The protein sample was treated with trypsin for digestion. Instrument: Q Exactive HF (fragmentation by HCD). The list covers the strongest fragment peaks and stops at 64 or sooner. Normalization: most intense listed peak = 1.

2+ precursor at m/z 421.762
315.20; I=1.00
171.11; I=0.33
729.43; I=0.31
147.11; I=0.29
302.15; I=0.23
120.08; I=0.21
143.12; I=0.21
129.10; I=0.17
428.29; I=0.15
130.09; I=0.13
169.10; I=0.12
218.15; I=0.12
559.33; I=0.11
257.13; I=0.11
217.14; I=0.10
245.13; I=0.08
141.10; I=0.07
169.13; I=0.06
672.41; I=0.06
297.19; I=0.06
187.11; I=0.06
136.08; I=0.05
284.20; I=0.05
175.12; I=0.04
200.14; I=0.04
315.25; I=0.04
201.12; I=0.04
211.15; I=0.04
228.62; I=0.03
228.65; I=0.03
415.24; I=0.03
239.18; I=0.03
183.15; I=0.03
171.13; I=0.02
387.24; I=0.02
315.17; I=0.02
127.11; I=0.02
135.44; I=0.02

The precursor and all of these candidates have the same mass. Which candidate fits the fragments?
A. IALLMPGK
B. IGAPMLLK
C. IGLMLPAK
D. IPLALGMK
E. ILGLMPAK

Option C. The matched b and y ions number 2 for A, 4 for B, 10 for C, 3 for D and 6 for E.

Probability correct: 0.99
What each peak is: 129.10 = y1-H2O, 130.09 = y1-NH3, 141.10 = int(PA-CO), 143.12 = a2, 147.11 = y1, 169.10 = int(PA), 171.11 = b2, 183.15 = int(LP-CO), 200.14 = y2-H2O, 201.12 = y2-NH3, 211.15 = int(LP), 217.14 = int(LM-CO), 218.15 = y2, 245.13 = int(LM), 284.20 = b3, 297.19 = y3-H2O, 302.15 = int(GLM), 315.20 = y3, 387.24 = a4, 415.24 = b4, 428.29 = y4, 559.33 = y5, 672.41 = y6, 729.43 = y7